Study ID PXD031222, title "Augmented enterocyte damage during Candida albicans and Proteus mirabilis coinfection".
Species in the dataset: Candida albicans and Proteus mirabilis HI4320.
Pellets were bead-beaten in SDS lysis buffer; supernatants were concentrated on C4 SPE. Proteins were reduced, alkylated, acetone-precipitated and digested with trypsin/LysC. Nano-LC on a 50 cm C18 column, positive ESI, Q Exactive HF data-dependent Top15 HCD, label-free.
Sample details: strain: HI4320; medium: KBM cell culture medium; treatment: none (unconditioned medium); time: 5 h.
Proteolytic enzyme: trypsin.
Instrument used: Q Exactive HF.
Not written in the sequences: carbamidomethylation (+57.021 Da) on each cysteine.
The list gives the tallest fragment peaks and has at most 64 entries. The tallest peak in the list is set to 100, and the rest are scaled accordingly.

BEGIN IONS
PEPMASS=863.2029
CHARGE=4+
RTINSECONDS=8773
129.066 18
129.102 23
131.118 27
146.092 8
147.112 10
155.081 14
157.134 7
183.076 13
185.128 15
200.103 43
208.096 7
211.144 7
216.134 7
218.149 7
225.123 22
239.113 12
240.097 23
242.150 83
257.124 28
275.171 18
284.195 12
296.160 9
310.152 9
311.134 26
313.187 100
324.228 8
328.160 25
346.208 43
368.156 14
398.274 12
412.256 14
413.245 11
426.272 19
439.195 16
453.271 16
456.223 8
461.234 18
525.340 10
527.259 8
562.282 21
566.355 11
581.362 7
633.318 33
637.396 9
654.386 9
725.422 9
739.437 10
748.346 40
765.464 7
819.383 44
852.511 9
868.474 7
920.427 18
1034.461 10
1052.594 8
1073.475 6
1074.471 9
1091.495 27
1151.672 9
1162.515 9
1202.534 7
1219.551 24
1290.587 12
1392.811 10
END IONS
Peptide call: LQALVEASKPLLEIAQQQAQAGAGNTADATDAGAK
Estimated confidence: 99%
Precursor mass error: +0.8 ppm
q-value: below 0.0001
Protein: Chaperone protein DnaK (dnaK, B4F2V5)
Location: 588-622
Organism: Proteus mirabilis
Precursor neutral mass: 3448.782 Da
Order taken from the database: L1-Q2, S8-E13, I14-Q20, G22-A23, G24-N25
Interpreted peaks: 147.112 = y1 +K, 218.149 = y2 +A, 275.171 = y3 +G, 346.208 = y4 +A, 461.234 = y5 +D, 562.282 = y6 +T, 633.318 = y7 +A, 748.346 = y8 +D, 819.383 = y9 +A, 920.427 = y10 +T, 1091.495 = y12 +GN, 1219.551 = y14 +GA, 1290.587 = y15 +A, 242.150 = b2 +LQ, 313.187 = b3 +A, 426.272 = b4 +L, 525.340 = b5 +V, 654.386 = b6 +E, 725.422 = b7 +A, 1392.811 = b13, 129.102 = y1-H2O, 1073.475 = y12-H2O, 1074.471 = y12-NH3, 1202.534 = y14-NH3, 225.123 = b2-NH3, 296.160 = b3-NH3, 398.274 = a4, 129.066 = int. AG, 157.134 = int. AL-CO, 185.128 = int. AL, 200.103 = int. QA, 211.144 = int. PL, 216.134 = int. SK, 257.124 = int. QQ, 284.195 = int. ALV, 324.228 = int. PLL, 328.160 = int. AQQ, 412.256 = int. QALV, 453.271 = int. PLLE, 566.355 = int. PLLEI